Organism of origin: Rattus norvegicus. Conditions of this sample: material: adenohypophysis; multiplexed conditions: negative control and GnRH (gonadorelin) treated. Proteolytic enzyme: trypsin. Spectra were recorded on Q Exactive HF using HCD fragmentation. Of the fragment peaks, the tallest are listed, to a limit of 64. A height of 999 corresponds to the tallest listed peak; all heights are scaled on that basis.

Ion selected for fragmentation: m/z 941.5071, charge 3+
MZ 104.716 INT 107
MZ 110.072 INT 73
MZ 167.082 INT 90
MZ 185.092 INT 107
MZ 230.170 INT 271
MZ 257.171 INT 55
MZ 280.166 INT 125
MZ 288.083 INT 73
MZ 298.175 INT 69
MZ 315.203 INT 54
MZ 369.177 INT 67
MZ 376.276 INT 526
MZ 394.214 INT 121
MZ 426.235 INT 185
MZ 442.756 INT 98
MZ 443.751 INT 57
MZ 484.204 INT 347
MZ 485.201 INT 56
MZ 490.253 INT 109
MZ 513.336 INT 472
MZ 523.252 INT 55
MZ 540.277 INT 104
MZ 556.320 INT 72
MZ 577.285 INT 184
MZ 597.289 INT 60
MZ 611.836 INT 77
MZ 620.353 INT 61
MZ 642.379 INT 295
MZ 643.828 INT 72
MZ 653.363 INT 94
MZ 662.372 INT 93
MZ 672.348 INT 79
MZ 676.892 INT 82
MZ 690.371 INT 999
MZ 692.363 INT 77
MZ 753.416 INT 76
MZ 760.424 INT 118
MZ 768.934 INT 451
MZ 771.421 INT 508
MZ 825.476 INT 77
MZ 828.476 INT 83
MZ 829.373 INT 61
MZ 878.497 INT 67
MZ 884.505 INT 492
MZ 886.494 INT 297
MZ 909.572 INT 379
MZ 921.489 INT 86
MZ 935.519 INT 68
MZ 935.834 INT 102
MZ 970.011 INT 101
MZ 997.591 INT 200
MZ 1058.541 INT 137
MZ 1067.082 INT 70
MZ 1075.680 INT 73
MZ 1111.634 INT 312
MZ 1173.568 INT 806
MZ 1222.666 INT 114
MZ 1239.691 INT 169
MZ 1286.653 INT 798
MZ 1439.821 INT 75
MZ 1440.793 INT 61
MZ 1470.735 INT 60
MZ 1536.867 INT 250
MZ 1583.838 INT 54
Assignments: y1 +K(+229.16) at 376.276; y2 +H at 513.336; y2^2+ at 257.171; y3 +E at 642.379; y4 +E at 771.421; y5 +L at 884.505; y5^2+ at 442.756; y6 +L at 997.591; y7 +N at 1111.634; y7^2+ at 556.320; y8 +Q at 1239.691; y8^2+ at 620.353; y9^2+ +L at 676.892; y11 +PS at 1536.867; y11^2+ at 768.934; y12^2+ +L at 825.476; y17^2+ at 1067.082; b2 +(+229.16)-ME at 490.253; b3 +S at 577.285; b4 +L at 690.371; b6 +PV at 886.494; b8 +GD at 1058.541; b9 +D at 1173.568; b10 +L at 1286.653; b12 +PS at 1470.735; y4-H2O at 753.416; y8-NH3 at 1222.666; y8-NH3^2+ at 611.836; y11-NH3^2+ at 760.424; a4 at 662.372; precursor-NH3^3+ at 935.834; internal PS-H2O at 167.082; internal PS at 185.092; internal SLP-H2O at 280.166; internal GDD at 288.083; internal SLP at 298.175; internal PVGD at 369.177; internal PSLQ at 426.235; internal PVGDD at 484.204; internal PSLQN at 540.277; internal PVGDDL at 597.289; internal PSLQNL at 653.363; immonium H at 110.072; cleaved tag at 230.170
Best candidate: (+229.16)-MESLPVGDDLPSLQNLLEEHK(+229.16)
Match confidence: 99%
Not ruled out: none
Chemical formula: C118[13C]8H206N28[15N]2O40S
Calculated mass: 2821.4937 Da
Precursor mass error: +2.0 ppm
Protein's organism: Rattus norvegicus
Residues the ladder does not order: M1-E2, P5-V6, G7-D8, P11-S12